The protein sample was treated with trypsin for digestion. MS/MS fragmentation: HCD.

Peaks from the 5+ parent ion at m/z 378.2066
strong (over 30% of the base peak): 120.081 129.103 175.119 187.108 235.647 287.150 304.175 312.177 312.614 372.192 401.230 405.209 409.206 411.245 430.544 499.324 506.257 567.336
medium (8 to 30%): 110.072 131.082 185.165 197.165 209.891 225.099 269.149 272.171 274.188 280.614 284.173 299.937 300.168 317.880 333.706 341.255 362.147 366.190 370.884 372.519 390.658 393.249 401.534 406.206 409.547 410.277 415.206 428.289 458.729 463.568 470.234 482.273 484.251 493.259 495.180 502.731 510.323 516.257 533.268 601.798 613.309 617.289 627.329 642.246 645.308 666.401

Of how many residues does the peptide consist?
17 residues in total.

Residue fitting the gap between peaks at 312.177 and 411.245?
Observed difference: 99.068. Matching residue: valine (V). Residue mass: 99.068.

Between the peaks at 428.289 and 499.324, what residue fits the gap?
The spacing of 71.035 matches alanine (A), whose residue mass is 71.037.

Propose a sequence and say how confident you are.
KLVSAVSHM(ox)HDVGVVHR (very strong)

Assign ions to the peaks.
H immonium at 110.072 | y1 at 175.119 | y5 2+ at 284.173 | y2 at 312.177 | y6 2+ at 333.706 | b3 at 341.255 | y10 3+ at 401.534 | b4-H2O at 410.277 | y3 at 411.245 | b4 at 428.289 | y11 3+ at 430.544 | y12 3+ at 463.568 | b5 at 499.324 | y14 3+ at 516.257 | y9 2+ at 533.268 | y5 at 567.336 | y10 2+ at 601.798 | y11 2+ at 645.308 | y6 at 666.401

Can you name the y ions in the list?
y1, y2, y3, y5, y6, y9, y10, y11, y12 and y14.

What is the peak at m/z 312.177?
m/z 312.177 is y2: the last 2 residues (HR), charge 1+.